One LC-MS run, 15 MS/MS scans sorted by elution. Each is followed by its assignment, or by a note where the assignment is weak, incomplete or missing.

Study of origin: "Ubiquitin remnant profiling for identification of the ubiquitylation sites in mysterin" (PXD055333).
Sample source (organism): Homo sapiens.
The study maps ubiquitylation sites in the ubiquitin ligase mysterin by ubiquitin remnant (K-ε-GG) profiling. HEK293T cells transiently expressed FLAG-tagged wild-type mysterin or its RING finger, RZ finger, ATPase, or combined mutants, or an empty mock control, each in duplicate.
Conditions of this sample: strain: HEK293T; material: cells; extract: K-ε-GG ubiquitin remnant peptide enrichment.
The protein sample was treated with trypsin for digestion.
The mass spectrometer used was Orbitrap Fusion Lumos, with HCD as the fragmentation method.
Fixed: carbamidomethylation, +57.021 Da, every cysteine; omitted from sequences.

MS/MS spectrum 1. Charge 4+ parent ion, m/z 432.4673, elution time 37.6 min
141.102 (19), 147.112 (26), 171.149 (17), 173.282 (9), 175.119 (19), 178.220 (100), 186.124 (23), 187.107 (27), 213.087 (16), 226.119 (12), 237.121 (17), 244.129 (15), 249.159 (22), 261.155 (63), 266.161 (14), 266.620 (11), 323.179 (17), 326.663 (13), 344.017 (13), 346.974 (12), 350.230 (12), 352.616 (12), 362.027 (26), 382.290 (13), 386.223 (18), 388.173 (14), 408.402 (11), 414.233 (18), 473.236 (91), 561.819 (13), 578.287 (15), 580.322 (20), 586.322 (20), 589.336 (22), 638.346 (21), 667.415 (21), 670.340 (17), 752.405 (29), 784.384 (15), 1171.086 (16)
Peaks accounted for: nothing assigned
First choice: none found

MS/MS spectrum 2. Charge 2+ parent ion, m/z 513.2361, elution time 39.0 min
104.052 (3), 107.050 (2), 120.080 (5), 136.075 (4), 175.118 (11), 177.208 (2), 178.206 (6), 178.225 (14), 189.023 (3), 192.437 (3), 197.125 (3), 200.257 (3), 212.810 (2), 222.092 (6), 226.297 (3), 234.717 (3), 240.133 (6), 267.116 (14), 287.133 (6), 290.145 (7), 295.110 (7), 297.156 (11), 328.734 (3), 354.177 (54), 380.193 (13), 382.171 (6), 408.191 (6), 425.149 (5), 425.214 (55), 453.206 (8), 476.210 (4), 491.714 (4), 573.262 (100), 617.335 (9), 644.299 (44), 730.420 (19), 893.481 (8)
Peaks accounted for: nothing assigned
First choice: none found

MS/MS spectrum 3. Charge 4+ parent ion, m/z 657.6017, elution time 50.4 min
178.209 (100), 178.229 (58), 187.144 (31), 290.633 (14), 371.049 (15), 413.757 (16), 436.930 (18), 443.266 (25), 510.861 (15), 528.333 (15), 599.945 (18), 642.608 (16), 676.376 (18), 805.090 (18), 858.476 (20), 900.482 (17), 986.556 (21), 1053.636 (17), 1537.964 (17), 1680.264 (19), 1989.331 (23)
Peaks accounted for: nothing assigned
First choice: no confident match

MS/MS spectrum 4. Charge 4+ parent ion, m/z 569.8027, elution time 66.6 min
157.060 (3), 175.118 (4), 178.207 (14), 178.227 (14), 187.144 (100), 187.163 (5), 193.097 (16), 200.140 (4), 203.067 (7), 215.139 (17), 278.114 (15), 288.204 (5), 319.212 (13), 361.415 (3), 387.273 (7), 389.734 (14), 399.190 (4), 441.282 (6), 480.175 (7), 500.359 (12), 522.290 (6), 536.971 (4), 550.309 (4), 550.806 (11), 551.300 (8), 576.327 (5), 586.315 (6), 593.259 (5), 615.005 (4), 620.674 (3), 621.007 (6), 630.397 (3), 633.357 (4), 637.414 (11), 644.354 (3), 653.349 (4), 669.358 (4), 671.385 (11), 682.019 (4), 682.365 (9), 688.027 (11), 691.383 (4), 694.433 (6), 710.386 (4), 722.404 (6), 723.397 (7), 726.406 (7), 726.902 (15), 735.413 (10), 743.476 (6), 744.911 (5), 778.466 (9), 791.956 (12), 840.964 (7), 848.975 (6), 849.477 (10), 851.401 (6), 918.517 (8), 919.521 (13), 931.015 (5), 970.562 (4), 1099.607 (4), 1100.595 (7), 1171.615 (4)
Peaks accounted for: nothing assigned
First choice: unassigned

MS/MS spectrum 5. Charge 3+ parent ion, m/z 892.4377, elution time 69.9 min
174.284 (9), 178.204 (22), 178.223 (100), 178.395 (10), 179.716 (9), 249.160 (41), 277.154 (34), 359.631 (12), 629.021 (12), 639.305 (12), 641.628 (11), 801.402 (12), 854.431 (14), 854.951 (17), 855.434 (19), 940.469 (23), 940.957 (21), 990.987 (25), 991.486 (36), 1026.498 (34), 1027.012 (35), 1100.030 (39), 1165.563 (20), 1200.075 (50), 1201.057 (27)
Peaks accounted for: nothing assigned
First choice: no reliable match

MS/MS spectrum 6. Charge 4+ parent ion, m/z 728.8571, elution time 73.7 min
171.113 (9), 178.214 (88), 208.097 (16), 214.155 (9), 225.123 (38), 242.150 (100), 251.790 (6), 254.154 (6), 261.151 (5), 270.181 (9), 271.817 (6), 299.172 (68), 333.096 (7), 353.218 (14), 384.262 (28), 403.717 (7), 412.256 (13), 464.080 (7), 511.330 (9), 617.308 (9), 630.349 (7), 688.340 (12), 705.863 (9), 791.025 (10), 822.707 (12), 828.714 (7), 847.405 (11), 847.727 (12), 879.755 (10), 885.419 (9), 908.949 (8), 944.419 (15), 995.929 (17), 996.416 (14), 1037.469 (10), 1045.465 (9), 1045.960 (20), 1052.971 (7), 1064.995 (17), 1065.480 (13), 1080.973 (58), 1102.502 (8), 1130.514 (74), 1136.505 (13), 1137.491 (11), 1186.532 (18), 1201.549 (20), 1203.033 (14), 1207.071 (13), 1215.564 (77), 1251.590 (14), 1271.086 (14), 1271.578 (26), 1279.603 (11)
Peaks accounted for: nothing assigned
First choice: not identified

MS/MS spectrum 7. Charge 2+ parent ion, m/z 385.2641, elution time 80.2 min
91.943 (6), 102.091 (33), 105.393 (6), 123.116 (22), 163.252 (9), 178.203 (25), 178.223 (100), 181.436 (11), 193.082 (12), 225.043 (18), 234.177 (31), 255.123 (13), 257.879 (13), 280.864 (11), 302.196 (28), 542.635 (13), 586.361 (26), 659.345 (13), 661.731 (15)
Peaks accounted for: nothing assigned
First choice: none found

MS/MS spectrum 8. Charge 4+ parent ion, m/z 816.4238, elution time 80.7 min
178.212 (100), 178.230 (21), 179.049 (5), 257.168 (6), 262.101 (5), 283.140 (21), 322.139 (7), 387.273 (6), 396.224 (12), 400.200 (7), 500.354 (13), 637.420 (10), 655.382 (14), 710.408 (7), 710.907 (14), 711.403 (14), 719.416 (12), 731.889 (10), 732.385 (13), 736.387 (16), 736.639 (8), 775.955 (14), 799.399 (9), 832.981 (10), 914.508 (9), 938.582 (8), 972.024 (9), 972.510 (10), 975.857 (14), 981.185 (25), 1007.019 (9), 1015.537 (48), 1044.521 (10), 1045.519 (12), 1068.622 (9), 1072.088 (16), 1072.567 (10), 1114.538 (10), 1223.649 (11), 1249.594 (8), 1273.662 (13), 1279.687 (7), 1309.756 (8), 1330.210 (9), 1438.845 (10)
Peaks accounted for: nothing assigned
First choice: no reliable match

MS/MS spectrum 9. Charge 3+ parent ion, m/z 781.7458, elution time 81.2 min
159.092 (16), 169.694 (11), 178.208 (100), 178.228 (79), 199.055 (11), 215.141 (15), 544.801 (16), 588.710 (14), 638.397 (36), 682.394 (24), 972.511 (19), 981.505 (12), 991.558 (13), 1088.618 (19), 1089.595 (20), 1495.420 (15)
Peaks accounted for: nothing assigned
First choice: no peptide assigned

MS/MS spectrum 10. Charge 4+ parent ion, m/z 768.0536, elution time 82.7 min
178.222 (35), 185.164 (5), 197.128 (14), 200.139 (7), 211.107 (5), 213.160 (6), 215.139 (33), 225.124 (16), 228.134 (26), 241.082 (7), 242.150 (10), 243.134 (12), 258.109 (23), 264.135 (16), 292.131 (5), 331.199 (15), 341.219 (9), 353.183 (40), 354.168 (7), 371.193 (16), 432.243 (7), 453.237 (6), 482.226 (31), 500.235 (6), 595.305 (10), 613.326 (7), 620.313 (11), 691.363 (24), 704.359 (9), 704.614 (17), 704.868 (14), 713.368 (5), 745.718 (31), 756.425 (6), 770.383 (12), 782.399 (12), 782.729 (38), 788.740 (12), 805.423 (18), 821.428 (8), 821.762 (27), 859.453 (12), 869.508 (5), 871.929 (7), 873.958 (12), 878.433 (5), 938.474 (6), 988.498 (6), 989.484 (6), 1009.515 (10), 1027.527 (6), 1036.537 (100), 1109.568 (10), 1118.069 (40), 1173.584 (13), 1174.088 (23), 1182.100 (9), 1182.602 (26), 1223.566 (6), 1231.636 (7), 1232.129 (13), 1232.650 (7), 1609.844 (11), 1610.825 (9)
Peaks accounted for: nothing assigned
First choice: no confident match

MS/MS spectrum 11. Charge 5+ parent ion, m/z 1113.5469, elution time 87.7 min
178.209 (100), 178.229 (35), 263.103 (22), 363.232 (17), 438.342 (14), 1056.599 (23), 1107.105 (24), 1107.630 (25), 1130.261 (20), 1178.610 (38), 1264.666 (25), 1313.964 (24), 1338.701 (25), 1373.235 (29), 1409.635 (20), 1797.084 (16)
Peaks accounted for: nothing assigned
First choice: unassigned

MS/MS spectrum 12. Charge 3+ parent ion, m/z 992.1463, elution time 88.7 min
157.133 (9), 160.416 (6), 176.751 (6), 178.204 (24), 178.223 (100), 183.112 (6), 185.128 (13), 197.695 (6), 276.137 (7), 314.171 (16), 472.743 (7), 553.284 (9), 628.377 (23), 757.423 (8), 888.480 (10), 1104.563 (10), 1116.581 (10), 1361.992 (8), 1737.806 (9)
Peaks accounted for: nothing assigned
First choice: no peptide assigned

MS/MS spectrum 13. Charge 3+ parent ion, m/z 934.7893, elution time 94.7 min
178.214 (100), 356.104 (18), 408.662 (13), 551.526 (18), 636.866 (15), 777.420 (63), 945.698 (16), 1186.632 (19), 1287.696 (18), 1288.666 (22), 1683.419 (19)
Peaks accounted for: 356.10: b3-NH3, 1186.63: y10, 1287.70: y11
First choice: QEDK[GG]DDLDVTELTNEDLLDQLVK - weak

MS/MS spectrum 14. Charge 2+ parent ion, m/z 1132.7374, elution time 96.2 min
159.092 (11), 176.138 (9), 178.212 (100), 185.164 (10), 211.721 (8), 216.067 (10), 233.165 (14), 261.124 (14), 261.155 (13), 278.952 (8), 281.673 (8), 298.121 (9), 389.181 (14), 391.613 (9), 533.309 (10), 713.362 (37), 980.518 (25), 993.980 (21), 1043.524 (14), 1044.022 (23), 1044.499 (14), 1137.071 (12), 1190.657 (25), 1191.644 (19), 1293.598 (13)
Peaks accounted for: nothing assigned
First choice: not identified

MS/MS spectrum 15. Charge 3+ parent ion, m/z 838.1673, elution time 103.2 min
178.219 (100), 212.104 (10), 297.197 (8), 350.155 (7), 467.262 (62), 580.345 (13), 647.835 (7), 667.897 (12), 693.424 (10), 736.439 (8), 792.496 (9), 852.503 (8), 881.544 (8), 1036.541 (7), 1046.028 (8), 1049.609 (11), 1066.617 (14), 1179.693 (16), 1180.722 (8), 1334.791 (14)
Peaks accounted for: nothing assigned
First choice: no confident match